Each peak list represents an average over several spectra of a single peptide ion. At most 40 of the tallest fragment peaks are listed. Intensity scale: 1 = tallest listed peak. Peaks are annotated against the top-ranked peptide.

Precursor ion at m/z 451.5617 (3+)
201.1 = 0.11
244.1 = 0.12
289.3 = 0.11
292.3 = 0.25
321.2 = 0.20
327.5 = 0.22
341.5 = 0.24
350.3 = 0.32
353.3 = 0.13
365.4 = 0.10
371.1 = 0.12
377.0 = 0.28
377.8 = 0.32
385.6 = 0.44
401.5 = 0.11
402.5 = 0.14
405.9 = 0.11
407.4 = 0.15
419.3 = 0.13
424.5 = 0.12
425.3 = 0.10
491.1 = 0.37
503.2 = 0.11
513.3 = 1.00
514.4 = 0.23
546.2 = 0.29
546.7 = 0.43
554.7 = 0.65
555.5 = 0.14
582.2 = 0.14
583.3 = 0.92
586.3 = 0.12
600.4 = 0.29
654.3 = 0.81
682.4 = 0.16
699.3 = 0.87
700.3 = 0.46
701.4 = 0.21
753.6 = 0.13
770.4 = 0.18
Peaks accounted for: 289.3 (y2 +NR); 583.3 (y4 +FF); 654.3 (y5 +A); 600.4 (b7); 699.3 (b8 +V); 350.3 (b8^2); 770.4 (b9 +A); 385.6 (b9^2); 700.3 (b8 13C)
First choice: AGNTGQAVAFFNR 99%
Mods: none | Theoretical neutral mass: 1351.6633 Da | Bonds covered: 4 of 12 | Residues the ladder does not order: A1-A7, N12-R13

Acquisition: Organism: Schizosaccharomyces pombe. Acquired with CID fragmentation. MS2 resolution: low (0.5 m/z tolerance).